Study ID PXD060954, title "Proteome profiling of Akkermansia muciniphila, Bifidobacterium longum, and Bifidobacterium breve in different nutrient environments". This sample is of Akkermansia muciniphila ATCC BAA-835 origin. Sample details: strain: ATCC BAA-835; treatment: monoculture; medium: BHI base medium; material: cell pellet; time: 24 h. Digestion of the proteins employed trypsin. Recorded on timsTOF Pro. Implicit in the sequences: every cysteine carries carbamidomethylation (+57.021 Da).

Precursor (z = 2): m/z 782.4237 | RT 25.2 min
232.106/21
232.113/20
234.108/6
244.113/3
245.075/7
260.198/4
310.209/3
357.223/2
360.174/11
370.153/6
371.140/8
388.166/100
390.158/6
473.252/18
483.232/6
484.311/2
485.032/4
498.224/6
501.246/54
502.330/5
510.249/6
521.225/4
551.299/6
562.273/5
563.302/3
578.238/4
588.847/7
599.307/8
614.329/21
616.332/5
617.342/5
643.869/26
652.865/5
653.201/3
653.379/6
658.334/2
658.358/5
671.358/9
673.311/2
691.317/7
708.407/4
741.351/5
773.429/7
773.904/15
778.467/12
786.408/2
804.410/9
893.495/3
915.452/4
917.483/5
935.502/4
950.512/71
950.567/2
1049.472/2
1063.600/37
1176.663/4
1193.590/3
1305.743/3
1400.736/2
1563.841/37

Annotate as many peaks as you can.
260.198: y2
502.330: y4
778.467: y6
893.495: y7
950.512: y8
1063.600: y9
588.847: y10++
652.865: y11++
388.166: b3
501.246: b4
614.329: b5
671.358: b6
484.311: y4-H2O
643.869: y11-H2O++
370.153: b3-H2O
371.140: b3-NH3
483.232: b4-H2O
1400.736: b12-NH3
232.113: a2
360.174: a3
473.252: a4
773.429: precursor-H2O++
773.904: precursor-NH3++
1563.841: precursor
521.225: int DYLE

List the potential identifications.
CVQIIGDYLEILK
Match confidence: almost certain

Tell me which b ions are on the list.
b3, b4, b5 and b6.